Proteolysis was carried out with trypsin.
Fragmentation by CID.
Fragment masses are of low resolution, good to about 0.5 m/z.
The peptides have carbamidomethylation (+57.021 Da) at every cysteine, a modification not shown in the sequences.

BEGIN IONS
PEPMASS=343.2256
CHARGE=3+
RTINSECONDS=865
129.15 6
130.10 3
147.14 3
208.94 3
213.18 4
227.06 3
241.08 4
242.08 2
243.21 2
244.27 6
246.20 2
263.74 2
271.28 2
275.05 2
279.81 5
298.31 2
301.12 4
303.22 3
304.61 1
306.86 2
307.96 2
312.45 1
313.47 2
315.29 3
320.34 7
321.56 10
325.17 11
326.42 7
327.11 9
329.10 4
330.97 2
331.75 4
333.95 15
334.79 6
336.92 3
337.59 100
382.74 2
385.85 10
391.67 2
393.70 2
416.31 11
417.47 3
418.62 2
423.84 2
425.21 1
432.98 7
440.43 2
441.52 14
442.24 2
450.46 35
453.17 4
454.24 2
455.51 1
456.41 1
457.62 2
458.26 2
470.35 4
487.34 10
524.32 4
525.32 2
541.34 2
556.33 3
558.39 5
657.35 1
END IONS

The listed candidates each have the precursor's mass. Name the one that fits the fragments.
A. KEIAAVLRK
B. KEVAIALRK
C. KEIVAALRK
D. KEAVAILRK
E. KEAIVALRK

Option C, KEIVAALRK. How many b and y ions match? 12 for A, 14 for B, 18 for C, 11 for D and 15 for E.

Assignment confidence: near certain
What each peak is: [(147.14, "y1+"), (303.22, "y2+"), (416.31, "y3+"), (487.34, "y4+"), (244.27, "y4++"), (558.39, "y5+"), (279.81, "y5++"), (385.85, "y7++"), (450.46, "y8++"), (470.35, "b4+"), (541.34, "b5+"), (441.52, "b8++ or y8-H2O++"), (337.59, "precursor-H2O+++"), (417.47, "y3+ isotope")]